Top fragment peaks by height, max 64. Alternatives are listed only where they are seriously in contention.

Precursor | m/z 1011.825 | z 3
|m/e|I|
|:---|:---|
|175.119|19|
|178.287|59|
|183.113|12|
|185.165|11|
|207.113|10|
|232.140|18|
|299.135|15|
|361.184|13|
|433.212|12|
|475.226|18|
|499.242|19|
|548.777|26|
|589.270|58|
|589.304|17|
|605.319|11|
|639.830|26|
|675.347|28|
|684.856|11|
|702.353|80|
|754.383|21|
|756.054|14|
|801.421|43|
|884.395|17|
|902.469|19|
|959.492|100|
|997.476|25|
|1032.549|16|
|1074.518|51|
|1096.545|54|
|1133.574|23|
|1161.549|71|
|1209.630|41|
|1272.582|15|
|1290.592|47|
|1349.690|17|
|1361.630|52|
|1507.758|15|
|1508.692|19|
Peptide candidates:
  TAIM[Oxidation]ENAHLVLSAASFAESDGTVINNEGR - very strong
Modified residues: oxidation on M4
Chemical formula: C127H205N37O47S
Explained intensity: 85%
Bond coverage: 19 of 28
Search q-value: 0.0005
Protein: NADH-quinone oxidoreductase subunit G (nuoG, Q8XCX2)
Location: 598-626
Order not shown by the fragments: T1-M4, E5-H8, S12-S15
Peak annotations:
ion	m/z
y1	175.12
y2	232.14
y3	361.18
b4	433.21
y4	475.23
b9++	499.24
b10++	548.78
y5	589.27
b11++	605.32
b12-H2O++	639.83
b13-H2O++	675.35
y6	702.35
b15-H2O++	754.38
y7	801.42
b8	884.40
y8	902.47
y9	959.49
b9	997.48
b10-CH4SO	1032.55
y10	1074.52
b10	1096.55
y11	1161.55
b11	1209.63
y12-H2O	1272.58
y12	1290.59
b13-H2O	1349.69
y13	1361.63
b15-H2O	1507.76
y14	1508.69

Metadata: Sample organism: Escherichia coli. The study develops and validates false-discovery-rate estimation for protein-protein interactions identified by crosslinking mass spectrometry in E. coli. In this dataset, complexes affinity-purified from E. coli K12 strains with endogenously SPA-tagged RpoB, NusG or YacL were crosslinked with the photoactivatable crosslinker sulfo-SDA. Crosslinked peptides were separated by size exclusion and acquired per fraction in duplicate injections to map the binding site of YacL on RNA polymerase. Recorded for this sample: run type: fraction series; strain: K12; material: affinity pull-down eluate from cell lysate; genotype: SPA-tagged yacL; treatment: anti-FLAG pull-down, bait YacL; extract: sulfo-SDA crosslinked tryptic peptides, peptide size exclusion fraction; fraction: SEC fraction 06. Proteins were digested with trypsin. The spectra were recorded on Orbitrap Fusion Lumos.